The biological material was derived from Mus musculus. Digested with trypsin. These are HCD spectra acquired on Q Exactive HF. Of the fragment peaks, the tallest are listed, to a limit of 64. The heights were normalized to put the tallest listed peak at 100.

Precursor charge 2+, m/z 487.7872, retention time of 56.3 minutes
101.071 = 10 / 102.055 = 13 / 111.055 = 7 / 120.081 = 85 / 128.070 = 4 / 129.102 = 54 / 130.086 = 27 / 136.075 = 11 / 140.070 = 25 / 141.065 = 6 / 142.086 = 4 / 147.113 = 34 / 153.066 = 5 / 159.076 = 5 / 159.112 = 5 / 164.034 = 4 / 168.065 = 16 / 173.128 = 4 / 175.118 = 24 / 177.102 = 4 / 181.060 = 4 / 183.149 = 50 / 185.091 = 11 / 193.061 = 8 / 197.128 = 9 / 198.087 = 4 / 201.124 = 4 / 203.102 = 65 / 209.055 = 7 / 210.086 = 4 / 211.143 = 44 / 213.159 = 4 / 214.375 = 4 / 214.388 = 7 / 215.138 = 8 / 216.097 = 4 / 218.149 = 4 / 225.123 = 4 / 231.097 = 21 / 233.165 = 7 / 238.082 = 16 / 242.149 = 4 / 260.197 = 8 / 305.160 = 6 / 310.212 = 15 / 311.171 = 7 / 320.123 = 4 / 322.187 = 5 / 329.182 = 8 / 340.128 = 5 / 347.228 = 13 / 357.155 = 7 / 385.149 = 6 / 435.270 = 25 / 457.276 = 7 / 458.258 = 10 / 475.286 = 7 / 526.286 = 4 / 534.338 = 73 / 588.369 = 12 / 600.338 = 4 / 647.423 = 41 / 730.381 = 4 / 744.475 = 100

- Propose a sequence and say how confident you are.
  TEPLVLFR
Match confidence: secure
Competing matches: nothing close

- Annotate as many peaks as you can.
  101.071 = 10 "unknown" / 102.055 = 13 "immonium E" / 111.055 = 7 "unknown" / 120.081 = 85 "immonium F" / 128.070 = 4 "unknown" / 129.102 = 54 "unknown" / 130.086 = 27 "unknown" / 136.075 = 11 "unknown" / 140.070 = 25 "unknown" / 141.065 = 6 "unknown" / 142.086 = 4 "unknown" / 147.113 = 34 "unknown" / 153.066 = 5 "unknown" / 159.076 = 5 "unknown" / 159.112 = 5 "unknown" / 164.034 = 4 "unknown" / 168.065 = 16 "unknown" / 173.128 = 4 "unknown" / 175.118 = 24 "y1" / 177.102 = 4 "unknown" / 181.060 = 4 "unknown" / 183.149 = 50 "PL-CO internal" / 185.091 = 11 "unknown" / 193.061 = 8 "unknown" / 197.128 = 9 "unknown" / 198.087 = 4 "unknown" / 201.124 = 4 "unknown" / 203.102 = 65 "a2" / 209.055 = 7 "unknown" / 210.086 = 4 "unknown" / 211.143 = 44 "PL internal" / 213.159 = 4 "LV internal" / 214.375 = 4 "unknown" / 214.388 = 7 "unknown" / 215.138 = 8 "unknown" / 216.097 = 4 "unknown" / 218.149 = 4 "unknown" / 225.123 = 4 "unknown" / 231.097 = 21 "b2" / 233.165 = 7 "unknown" / 238.082 = 16 "unknown" / 242.149 = 4 "unknown" / 260.197 = 8 "unknown" / 305.160 = 6 "y2-NH3" / 310.212 = 15 "PLV internal" / 311.171 = 7 "unknown" / 320.123 = 4 "unknown" / 322.187 = 5 "y2" / 329.182 = 8 "unknown" / 340.128 = 5 "unknown" / 347.228 = 13 "unknown" / 357.155 = 7 "unknown" / 385.149 = 6 "unknown" / 435.270 = 25 "y3" / 457.276 = 7 "unknown" / 458.258 = 10 "unknown" / 475.286 = 7 "unknown" / 526.286 = 4 "unknown" / 534.338 = 73 "y4" / 588.369 = 12 "unknown" / 600.338 = 4 "unknown" / 647.423 = 41 "y5" / 730.381 = 4 "unknown" / 744.475 = 100 "y6"